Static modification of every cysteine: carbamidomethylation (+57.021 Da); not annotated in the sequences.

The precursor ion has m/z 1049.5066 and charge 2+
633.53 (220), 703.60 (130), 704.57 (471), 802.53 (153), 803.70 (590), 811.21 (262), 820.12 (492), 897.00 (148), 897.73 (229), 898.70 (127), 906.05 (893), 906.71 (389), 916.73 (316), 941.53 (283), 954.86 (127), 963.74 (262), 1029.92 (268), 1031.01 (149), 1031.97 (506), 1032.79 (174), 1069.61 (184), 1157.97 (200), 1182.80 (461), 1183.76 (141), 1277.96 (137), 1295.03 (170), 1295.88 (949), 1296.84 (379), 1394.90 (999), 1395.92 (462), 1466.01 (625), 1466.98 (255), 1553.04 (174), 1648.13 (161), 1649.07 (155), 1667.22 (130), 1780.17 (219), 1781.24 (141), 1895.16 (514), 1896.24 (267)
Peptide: TADGDEGGTHQLIVASINN(+0.98)GK (favoured) / TADGDEGGTHQLIVASIN(+0.98)NGK (outside chance)
The peaks do not settle the modification site.
Fragment annotation (top candidate):
m/z 1394.90: b14
m/z 1295.88: b13
m/z 906.05: y18++
m/z 1466.01: b15
m/z 803.70: y8
m/z 1895.16: b19
m/z 820.12: y16++
m/z 704.57: y7
m/z 1182.80: b12
m/z 1296.84: b13 isotope
m/z 916.73: y9
m/z 941.53: b10
m/z 1029.92: y10
m/z 1896.24: b19 isotope
m/z 811.21: y16-H2O++
m/z 963.74: y19++
m/z 1466.98: b15 isotope
m/z 633.53: y6
m/z 1780.17: b18
m/z 1157.97: y11
m/z 1069.61: b11
m/z 1553.04: b16
m/z 1295.03: y12
m/z 1648.13: b17-H2O
m/z 1031.01: y10 isotope
m/z 1781.24: b18 isotope
m/z 1183.76: b12 isotope
m/z 1277.96: y12-NH3
m/z 703.60: b8
m/z 954.86: y19-H2O++

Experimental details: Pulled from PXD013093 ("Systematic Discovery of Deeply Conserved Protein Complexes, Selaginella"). Sample species: Selaginella moellendorffii. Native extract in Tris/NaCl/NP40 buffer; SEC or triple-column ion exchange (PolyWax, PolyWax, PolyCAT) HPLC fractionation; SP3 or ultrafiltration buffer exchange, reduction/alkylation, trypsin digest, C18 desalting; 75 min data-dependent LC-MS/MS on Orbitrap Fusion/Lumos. The sample: run type: fraction series; material: green tissue; extract: native protein extract, size exclusion chromatography; fraction: SEC fraction 30. The proteins had been digested by trypsin. Data were collected on Orbitrap Fusion Lumos. Fragment tolerance: 0.5 m/z.